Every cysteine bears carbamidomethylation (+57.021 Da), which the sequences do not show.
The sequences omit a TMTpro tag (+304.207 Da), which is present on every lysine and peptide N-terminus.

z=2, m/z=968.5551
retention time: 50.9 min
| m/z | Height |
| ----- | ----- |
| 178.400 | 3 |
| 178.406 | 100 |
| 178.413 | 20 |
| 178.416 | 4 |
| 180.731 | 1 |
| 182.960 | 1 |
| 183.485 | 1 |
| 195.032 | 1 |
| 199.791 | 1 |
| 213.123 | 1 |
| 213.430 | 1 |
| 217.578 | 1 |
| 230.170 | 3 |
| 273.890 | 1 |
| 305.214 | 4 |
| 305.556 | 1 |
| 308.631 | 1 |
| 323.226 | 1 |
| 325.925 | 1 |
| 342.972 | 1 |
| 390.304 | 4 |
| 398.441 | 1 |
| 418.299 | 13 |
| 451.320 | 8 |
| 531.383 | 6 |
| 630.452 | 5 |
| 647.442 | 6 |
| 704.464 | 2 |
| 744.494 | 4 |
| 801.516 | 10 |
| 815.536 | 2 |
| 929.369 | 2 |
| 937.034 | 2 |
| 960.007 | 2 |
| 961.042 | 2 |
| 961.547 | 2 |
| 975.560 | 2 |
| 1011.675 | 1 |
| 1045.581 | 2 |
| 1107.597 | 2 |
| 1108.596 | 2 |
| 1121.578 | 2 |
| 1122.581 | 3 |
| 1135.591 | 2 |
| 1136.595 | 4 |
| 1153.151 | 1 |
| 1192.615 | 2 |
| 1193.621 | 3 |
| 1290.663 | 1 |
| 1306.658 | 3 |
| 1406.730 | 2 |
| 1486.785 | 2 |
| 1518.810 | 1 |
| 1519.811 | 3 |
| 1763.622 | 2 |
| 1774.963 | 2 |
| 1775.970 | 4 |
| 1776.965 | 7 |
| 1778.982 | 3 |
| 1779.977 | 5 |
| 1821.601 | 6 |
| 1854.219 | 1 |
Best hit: ILVNACCPGPVK
Certainty: 99%
Elemental formula: C73[13C]14H148N18[15N]4O22S2
Monoisotopic mass: 1935.0931 Da
Error: +1.3 ppm
Intensity explained: 29%
Bond coverage: 10 of 11
Protein match: Carbonyl reductase [NADPH] 3 (CBR3, O75828)
Protein positions: 221-232
Measured neutral mass: 1935.096 Da
Stretches of unproven order: P10-V11
Fragment assignments:
mz,ion
305.214,intact tag
390.304,a(1)
418.299,b(1)
451.320,y(1)
531.383,b(2)
630.452,b(3)
647.442,y(3)
704.464,y(4)
744.494,b(4)
801.516,y(5)
815.536,b(5)
961.547,y(6)
975.560,b(6)
1107.597,a(7)
1108.596,a(7) M+1
1121.578,y(7)
1122.581,y(7) M+1
1135.591,b(7)
1192.615,y(8)
1306.658,y(9)
1518.810,y(11)

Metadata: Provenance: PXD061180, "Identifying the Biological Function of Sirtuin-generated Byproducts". Species: Homo sapiens. Sample conditions: strain: HCT116; material: cell lysate; extract: soluble fraction after 48-58 °C heat gradient; multiplexed treatments: water control, O-acetyl-ADP-ribose, ADP-ribose, nicotinamide, NAD, AMP (1 mM each). Protease used: trypsin. MS2 spectra: HCD, acquired on Orbitrap Fusion Lumos.